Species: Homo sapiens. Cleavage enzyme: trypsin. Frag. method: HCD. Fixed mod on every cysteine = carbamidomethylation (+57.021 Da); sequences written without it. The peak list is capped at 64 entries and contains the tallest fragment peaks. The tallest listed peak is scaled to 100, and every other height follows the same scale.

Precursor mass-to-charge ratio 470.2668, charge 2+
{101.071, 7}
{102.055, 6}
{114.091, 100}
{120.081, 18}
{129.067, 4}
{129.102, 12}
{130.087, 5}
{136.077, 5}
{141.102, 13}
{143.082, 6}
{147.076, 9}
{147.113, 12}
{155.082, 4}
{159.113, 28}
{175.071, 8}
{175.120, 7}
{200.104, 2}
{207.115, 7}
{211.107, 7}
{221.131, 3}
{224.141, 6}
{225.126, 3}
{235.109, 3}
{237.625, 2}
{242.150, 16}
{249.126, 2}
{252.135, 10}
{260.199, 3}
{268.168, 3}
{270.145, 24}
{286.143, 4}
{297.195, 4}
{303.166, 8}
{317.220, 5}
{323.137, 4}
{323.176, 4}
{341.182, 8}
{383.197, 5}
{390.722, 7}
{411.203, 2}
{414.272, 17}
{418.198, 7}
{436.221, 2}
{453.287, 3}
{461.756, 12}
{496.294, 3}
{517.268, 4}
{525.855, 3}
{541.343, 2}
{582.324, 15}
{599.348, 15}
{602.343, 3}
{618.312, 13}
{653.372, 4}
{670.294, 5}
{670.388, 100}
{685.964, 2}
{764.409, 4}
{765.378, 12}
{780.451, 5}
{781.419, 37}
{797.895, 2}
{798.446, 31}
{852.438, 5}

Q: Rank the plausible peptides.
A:
1. (+42.01)-VQAQGPGLK (high, 99%)

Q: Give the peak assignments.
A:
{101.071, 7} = imm(Q)
{102.055, 6} = ?
{114.091, 100} = a1
{120.081, 18} = ?
{129.067, 4} = ?
{129.102, 12} = y1-H2O
{130.087, 5} = y1-NH3
{136.077, 5} = ?
{141.102, 13} = ?
{143.082, 6} = ?
{147.076, 9} = ?
{147.113, 12} = y1
{155.082, 4} = int. GP
{159.113, 28} = ?
{175.071, 8} = ?
{175.120, 7} = ?
{200.104, 2} = int. QA
{207.115, 7} = ?
{211.107, 7} = ?
{221.131, 3} = ?
{224.141, 6} = ?
{225.126, 3} = ?
{235.109, 3} = ?
{237.625, 2} = ?
{242.150, 16} = a2
{249.126, 2} = ?
{252.135, 10} = b2-H2O
{260.199, 3} = y2
{268.168, 3} = int. PGL
{270.145, 24} = b2
{286.143, 4} = ?
{297.195, 4} = ?
{303.166, 8} = ?
{317.220, 5} = y3
{323.137, 4} = ?
{323.176, 4} = ?
{341.182, 8} = b3
{383.197, 5} = ?
{390.722, 7} = ?
{411.203, 2} = ?
{414.272, 17} = y4
{418.198, 7} = ?
{436.221, 2} = ?
{453.287, 3} = ?
{461.756, 12} = prec-NH3(2+)
{496.294, 3} = ?
{517.268, 4} = ?
{525.855, 3} = ?
{541.343, 2} = ?
{582.324, 15} = y6-NH3
{599.348, 15} = y6
{602.343, 3} = ?
{618.312, 13} = ?
{653.372, 4} = ?
{670.294, 5} = ?
{670.388, 100} = y7
{685.964, 2} = ?
{764.409, 4} = ?
{765.378, 12} = ?
{780.451, 5} = ?
{781.419, 37} = y8-NH3
{797.895, 2} = ?
{798.446, 31} = y8
{852.438, 5} = ?

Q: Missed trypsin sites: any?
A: No.